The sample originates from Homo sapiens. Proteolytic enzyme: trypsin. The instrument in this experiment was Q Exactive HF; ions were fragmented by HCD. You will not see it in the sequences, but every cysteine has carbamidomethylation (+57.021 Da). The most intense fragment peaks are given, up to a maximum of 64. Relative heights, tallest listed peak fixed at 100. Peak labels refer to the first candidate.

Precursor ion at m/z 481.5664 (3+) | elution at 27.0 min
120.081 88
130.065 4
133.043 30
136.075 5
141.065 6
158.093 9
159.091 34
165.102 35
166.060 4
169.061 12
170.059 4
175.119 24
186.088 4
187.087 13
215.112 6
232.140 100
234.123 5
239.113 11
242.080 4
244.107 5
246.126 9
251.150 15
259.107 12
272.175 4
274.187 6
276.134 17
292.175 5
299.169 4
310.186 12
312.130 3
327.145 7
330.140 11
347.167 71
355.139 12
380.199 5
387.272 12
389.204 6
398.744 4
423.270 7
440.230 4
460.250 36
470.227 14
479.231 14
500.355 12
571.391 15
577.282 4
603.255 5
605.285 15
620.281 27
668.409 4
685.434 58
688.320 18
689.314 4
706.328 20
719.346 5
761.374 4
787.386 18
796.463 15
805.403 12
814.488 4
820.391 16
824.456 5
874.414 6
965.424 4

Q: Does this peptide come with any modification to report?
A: Yes, the peptide is modified: deamidation on N10.

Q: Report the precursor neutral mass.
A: (m/z − 1.00728) × 3 = 1441.677 Da.

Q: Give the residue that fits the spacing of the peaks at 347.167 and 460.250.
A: For a gap of 113.083, the match is leucine or isoleucine (L/I), with residue mass 113.084.

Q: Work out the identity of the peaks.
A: 133.04 (imm. C(cam)); 158.09 (y1-NH3); 159.09 (imm. W); 169.06 (b2-H2O); 175.12 (y1); 215.11 (y2-NH3); 232.14 (y2); 239.11 (HT internal); 244.11 (GW internal); 251.15 (IH internal); 330.14 (y3-NH3); 347.17 (y3); 355.14 (b3-H2O); 460.25 (y4); 470.23 (y8-H2O++); 479.23 (y8++); 603.26 (y5-NH3); 605.29 (b5-H2O); 620.28 (y5); 706.33 (b6-H2O); 719.35 (y6); 805.40 (b7-H2O); 820.39 (y7); 965.42 (b8-H2O)

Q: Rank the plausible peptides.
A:
1. EGWIHTVCIN[Deamidated]GR, very strong, 99%

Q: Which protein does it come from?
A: Complement factor H (CFH, P08603), residues 785 to 796.